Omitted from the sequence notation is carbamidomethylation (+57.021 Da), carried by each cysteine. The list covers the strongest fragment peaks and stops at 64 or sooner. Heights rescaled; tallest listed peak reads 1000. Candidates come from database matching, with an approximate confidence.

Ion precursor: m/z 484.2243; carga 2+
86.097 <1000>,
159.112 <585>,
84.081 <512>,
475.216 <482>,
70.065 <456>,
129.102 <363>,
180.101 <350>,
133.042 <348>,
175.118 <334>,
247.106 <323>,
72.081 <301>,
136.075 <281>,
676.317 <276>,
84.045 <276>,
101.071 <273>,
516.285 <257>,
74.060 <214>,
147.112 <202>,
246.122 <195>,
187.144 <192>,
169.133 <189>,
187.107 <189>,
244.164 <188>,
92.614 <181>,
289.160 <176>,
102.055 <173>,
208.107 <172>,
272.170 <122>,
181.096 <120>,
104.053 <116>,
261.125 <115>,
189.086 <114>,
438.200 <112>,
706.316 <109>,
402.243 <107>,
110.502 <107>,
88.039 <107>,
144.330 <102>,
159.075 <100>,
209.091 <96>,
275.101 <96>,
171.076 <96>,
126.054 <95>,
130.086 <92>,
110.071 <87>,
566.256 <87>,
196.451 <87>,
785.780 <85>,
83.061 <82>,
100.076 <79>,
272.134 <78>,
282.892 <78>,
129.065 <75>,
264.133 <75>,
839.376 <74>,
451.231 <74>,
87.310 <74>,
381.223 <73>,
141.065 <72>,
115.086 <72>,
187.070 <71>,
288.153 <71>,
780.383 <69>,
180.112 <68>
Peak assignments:
175.118,y1 +R
289.160,y2 +N
402.243,y3 +I
516.285,y4 +N
676.317,y5 +C
839.376,y6 +Y
272.134,y2-NH3
275.101,b2-NH3
101.071,a1
264.133,a2
475.216,precursor-H2O++
84.045,immonium Q-NH3
86.097,immonium L/I
133.042,immonium C(cam)
136.075,immonium Y
Candidate: QYCNINR - 99%
PTMs: only the fixed ones | Elemental formula: C39H62N14O13S | Calculated monoisotopic mass: 966.4341 Da | Mass error: -0.1 ppm | Intensity explained: 35% | Protein match: Zgc:136872 (LOC115565930, A0A671WMB8) | Organism: Sparus aurata | Measured neutral mass: 966.434 Da | Residues whose order the peaks leave open: none

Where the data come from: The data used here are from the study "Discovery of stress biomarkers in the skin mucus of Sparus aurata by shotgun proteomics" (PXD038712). Taxonomy: Sparus aurata. Protein cleavage by trypsin. Acquisition was done on Q Exactive.